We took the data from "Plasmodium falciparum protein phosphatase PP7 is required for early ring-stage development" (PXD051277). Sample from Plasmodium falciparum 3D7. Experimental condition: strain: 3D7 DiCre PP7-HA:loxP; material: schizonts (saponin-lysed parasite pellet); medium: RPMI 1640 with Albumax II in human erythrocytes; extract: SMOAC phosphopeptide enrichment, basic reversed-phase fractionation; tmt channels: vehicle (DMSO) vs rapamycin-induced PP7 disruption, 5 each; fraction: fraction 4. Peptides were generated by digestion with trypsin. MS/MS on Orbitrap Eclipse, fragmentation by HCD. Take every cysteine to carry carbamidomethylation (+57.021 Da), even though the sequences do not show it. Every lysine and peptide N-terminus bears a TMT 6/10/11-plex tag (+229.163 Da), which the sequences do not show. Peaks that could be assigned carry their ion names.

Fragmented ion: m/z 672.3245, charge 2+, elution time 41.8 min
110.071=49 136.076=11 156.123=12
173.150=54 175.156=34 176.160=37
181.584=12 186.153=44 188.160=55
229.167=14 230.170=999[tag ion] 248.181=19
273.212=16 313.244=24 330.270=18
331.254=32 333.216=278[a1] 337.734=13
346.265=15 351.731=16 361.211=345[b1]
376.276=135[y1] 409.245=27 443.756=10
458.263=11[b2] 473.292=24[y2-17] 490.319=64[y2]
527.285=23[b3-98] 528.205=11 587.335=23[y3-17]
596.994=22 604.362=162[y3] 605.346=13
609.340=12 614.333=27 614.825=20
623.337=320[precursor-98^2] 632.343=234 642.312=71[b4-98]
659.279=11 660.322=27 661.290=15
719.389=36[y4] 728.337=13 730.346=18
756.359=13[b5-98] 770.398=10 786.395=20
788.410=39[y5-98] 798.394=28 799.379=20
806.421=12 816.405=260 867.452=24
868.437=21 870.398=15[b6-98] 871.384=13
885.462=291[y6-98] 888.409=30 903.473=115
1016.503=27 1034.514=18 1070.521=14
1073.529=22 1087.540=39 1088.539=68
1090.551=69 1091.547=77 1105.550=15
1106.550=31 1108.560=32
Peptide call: MPS[Phospho]DNNK - high, 99%
Mods: phosphorylation on S3
Molecular formula: C47[13C]8H93N12[15N]2O20PS
Theoretical neutral mass: 1342.6358 Da
Matched intensity: 60%
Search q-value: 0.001
Source protein: RAVE complex protein Rav1 C-terminal domain-containing protein (PF3D7_0804500, A0A143ZZV5)